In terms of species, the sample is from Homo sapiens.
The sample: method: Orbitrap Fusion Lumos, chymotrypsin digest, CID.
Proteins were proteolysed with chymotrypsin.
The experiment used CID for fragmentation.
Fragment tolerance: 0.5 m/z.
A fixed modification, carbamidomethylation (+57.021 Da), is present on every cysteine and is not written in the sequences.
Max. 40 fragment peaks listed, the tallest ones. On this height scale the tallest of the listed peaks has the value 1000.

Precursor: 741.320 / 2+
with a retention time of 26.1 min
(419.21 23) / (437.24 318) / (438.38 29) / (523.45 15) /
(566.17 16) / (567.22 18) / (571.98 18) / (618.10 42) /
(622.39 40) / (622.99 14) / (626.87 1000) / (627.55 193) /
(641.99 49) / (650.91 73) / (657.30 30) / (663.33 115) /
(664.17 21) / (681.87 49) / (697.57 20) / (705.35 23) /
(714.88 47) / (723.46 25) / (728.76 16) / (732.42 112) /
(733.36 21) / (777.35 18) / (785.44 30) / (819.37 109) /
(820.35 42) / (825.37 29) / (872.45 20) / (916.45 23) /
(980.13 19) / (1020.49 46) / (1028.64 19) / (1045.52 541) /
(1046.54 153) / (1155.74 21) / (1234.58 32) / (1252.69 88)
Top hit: SCDVRSNPEPTGY
Match confidence: 99%
Formula: C60H92N18O24S
Measured neutral mass: 1480.625 Da
Stretches of unproven order: S1-C2, D3-V4, R5-S6, P10-T11
Ion assignments:
(419.21 23) (y(4)-18) / (437.24 318) (y(4)) / (438.38 29) (y(4) isotope) / (523.45 15) (none) /
(566.17 16) (none) / (567.22 18) (none) / (571.98 18) (none) / (618.10 42) (none) /
(622.39 40) (b(11)^2+) / (622.99 14) (none) / (626.87 1000) (none) / (627.55 193) (none) /
(641.99 49) (none) / (650.91 73) (b(12)^2+) / (657.30 30) (none) / (663.33 115) (y(6)) /
(664.17 21) (y(6) isotope) / (681.87 49) (none) / (697.57 20) (none) / (705.35 23) (b(6)) /
(714.88 47) (none) / (723.46 25) (none) / (728.76 16) (none) / (732.42 112) (prec-18^2+) /
(733.36 21) (none) / (777.35 18) (none) / (785.44 30) (none) / (819.37 109) (b(7)) /
(820.35 42) (b(7) isotope) / (825.37 29) (none) / (872.45 20) (none) / (916.45 23) (b(8)) /
(980.13 19) (none) / (1020.49 46) (y(9)) / (1028.64 19) (none) / (1045.52 541) (b(9)) /
(1046.54 153) (b(9) isotope) / (1155.74 21) (none) / (1234.58 32) (y(11)) / (1252.69 88) (none)